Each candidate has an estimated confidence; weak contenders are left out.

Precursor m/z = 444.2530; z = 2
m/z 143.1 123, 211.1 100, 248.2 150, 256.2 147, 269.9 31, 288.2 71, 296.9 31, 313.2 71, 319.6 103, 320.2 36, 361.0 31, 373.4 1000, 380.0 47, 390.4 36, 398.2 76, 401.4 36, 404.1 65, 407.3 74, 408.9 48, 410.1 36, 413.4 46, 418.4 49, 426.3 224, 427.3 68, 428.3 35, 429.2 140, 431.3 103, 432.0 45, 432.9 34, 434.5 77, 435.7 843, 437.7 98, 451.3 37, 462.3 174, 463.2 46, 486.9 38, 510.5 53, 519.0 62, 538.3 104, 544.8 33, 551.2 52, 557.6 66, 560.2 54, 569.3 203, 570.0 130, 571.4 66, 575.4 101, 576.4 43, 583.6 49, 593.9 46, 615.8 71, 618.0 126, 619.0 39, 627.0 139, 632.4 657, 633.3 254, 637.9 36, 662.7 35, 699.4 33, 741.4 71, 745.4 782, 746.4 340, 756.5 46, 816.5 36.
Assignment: AALGIWEK
Conf.: almost certain, 99%
Mods: none; Molecular formula: C42H66N10O11; Precursor mass error: +0.2 ppm; Matched intensity: 62%; Backbone bonds with an ion: 6 of 7; Species: Chlamydomonas reinhardtii; Order not fixed by the main ion series: W6-E7
Peak labels: 143.1 b2, 256.2 b3, 288.2 y4^2+, 313.2 b4, 373.4 y6^2+, 426.3 b5, 427.3 b5 iso1, 435.7 parent-H2O^2+, 462.3 y3, 463.2 y3 iso1, 575.4 y4, 576.4 y4 iso1, 632.4 y5, 633.3 y5 iso1, 741.4 b7, 745.4 y6, 746.4 y6 iso1, 816.5 y7

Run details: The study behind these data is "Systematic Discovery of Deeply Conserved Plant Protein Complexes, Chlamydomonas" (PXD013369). Sample origin: Chlamydomonas reinhardtii. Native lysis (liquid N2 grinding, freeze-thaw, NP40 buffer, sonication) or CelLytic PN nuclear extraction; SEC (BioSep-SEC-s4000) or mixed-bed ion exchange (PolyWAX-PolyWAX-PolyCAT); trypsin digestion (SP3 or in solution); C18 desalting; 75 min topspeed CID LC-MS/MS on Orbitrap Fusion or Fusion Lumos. Experimental condition: run type: fraction series; strain: UTEX 2337 (cell wall-less); material: whole cells; extract: nuclear extract (CelLytic PN kit); method: size exclusion fractionation (BioSep-SEC-s4000), Orbitrap Fusion; fraction: 27. The proteins were cleaved with trypsin. Fragment tolerance: 0.5 m/z.